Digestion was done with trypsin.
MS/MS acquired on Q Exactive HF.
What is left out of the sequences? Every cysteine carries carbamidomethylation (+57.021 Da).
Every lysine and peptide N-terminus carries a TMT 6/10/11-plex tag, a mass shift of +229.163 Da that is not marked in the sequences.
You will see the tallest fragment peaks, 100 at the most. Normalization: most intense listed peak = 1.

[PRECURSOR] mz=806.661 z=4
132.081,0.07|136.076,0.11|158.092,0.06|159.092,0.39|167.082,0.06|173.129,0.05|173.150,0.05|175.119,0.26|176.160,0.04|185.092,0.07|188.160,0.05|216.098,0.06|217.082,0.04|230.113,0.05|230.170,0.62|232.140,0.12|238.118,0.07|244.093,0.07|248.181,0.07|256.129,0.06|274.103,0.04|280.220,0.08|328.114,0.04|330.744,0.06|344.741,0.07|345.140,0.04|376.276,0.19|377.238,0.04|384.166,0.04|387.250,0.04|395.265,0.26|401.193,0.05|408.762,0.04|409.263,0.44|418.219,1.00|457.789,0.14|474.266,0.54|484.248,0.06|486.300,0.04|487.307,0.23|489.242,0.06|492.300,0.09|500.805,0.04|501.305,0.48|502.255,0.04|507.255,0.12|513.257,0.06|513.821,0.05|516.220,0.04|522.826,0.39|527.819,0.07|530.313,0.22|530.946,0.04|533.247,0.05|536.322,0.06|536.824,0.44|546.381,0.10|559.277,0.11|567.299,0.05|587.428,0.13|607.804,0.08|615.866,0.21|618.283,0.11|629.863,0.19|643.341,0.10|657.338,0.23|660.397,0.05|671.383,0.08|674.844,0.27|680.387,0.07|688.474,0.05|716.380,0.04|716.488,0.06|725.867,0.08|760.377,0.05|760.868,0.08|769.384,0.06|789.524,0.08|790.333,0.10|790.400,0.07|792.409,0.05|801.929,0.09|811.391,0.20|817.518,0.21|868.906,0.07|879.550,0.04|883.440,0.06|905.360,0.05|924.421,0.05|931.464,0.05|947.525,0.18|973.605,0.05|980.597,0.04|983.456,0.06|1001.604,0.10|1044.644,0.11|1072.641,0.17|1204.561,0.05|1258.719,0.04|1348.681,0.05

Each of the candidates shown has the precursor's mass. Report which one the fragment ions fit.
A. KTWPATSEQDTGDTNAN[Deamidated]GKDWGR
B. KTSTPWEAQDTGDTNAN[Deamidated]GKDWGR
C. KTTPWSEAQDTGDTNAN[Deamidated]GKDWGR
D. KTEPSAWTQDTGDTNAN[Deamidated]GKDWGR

Pick D, KTEPSAWTQDTGDTNAN[Deamidated]GKDWGR. Looking at matched b and y ions, we get 19 for A, 19 for B, 21 for C and 27 for D.

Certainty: 98%
Peak annotations: {"y1-NH3": 158.092, "Imm-W": 159.092, "internal-PS-H2O": 167.082, "y1": 175.119, "internal-PS": 185.092, "internal-TN": 216.098, "internal-DT": 217.082, "internal-TQ": 230.113, "intact tag": 230.170, "y2": 232.140, "internal-PSA-H2O": 238.118, "internal-QD": 244.093, "internal-PSA": 256.129, "internal-DTG": 274.103, "b2^2": 344.741, "internal-TQD": 345.140, "y3-NH3": 401.193, "b3^2": 409.263, "y3": 418.219, "b4^2": 457.789, "y6^2": 474.266, "b5-H2O^2": 492.300, "b5^2": 501.305, "y4-NH3": 516.220, "b6-H2O^2": 527.819, "internal-N[Deamidated]GK": 530.313, "y4": 533.247, "b6^2": 536.824, "y8^2": 567.299, "b1": 587.428, "b7^2": 629.863, "b8-H2O^2": 671.383, "y10^2": 674.844, "b8^2": 680.387, "b2": 688.474, "y12^2": 760.868, "a3": 789.524, "b10^2": 801.929, "y13^2": 811.391, "b3": 817.518, "y14^2": 868.906, "y15-NH3^2": 924.421, "y6": 947.525, "a5": 973.605, "y16^2": 983.456, "b5": 1001.604, "a6": 1044.644, "b6": 1072.641, "b7": 1258.719, "y10": 1348.681}